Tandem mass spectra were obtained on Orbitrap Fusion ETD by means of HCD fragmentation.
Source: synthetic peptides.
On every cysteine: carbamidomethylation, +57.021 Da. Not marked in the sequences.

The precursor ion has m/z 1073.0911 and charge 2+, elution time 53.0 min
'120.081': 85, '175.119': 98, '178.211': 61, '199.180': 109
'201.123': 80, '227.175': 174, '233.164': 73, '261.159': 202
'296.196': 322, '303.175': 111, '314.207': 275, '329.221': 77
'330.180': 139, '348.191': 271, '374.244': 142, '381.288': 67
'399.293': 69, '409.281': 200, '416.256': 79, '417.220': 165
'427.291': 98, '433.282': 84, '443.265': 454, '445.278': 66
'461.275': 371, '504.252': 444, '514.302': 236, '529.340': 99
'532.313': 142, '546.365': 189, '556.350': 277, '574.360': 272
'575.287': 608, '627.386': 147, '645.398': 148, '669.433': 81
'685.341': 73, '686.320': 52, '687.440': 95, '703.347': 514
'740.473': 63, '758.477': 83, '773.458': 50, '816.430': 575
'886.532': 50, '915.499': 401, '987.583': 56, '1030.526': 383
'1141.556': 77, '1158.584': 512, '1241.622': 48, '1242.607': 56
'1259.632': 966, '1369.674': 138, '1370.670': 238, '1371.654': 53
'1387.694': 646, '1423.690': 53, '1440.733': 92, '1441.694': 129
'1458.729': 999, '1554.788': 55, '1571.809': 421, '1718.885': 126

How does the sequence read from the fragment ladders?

The neutral mass calculated from the precursor m/z 1073.0911 and charge 2+ is 2144.168 Da.

Here is the y series, read from the C-terminus and starting from water plus a proton (19.018):
y1 175.119: +156.101 = R
y2 303.175: +128.056 = Q
y3 417.220: +114.045 = N
y4 504.252: +87.032 = S
y5 575.287: +71.035 = A
y6 703.347: +128.060 = Q
y7 816.430: +113.083 = L/I
y8 915.499: +99.069 = V
y9 1030.526: +115.027 = D
y10 1158.584: +128.058 = Q
y11 1259.632: +101.048 = T
y12 1387.694: +128.062 = Q
y13 1458.729: +71.035 = A
y14 1571.809: +113.080 = L/I
y15 1718.885: +147.076 = F
Delta (MH+ - last y): 426.29 = a gap of unknown composition

b fragments, read from the N-terminus, starting with one proton (1.007):
b2 227.175: +226.168 = tentatively L/I + L/I
b3 314.207: +87.032 = S
b4 427.291: +113.084 = L/I
b5 574.360: +147.069 = F
b6 687.440: +113.080 = L/I
b7 758.477: +71.037 = A
b8 886.532: +128.055 = Q
b9 987.583: +101.051 = T

What the steps support is <gap 226.168>SLFLAQTQDVLQASNQR; they leave the rest open. L stands for leucine or isoleucine, which have the same mass.

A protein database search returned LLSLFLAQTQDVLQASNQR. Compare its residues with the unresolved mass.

226.168: LL, 226.168 by calculation
The whole peptide comes to 2144.159 Da, against 2144.168 measured.

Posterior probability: 0.99
Explained peaks:
120.08  F immonium
175.12  y1
199.18  a2
201.12  internal LS
227.18  b2
233.16  internal LF-CO
261.16  internal LF
296.20  b3-H2O
303.18  y2
314.21  b3
330.18  internal SLF-H2O
348.19  internal SLF
374.24  internal LFL
399.29  a4
409.28  b4-H2O
417.22  y3
427.29  b4
445.28  internal LFLA
461.28  internal LSLF
504.25  y4
546.37  a5
556.35  b5-H2O
574.36  b5
575.29  y5
669.43  b6-H2O
685.34  y6-H2O
686.32  y6-NH3
687.44  b6
703.35  y6
740.47  b7-H2O
758.48  b7
816.43  y7
886.53  b8
915.50  y8
987.58  b9
1030.53  y9
1141.56  y10-NH3
1158.58  y10
1241.62  y11-H2O
1242.61  y11-NH3
1259.63  y11
1369.67  y12-H2O
1370.67  y12-NH3
1371.65  y12-NH3 isotope
1387.69  y12
1441.69  y13-NH3
1458.73  y13
1554.79  y14-NH3
1571.81  y14
1718.89  y15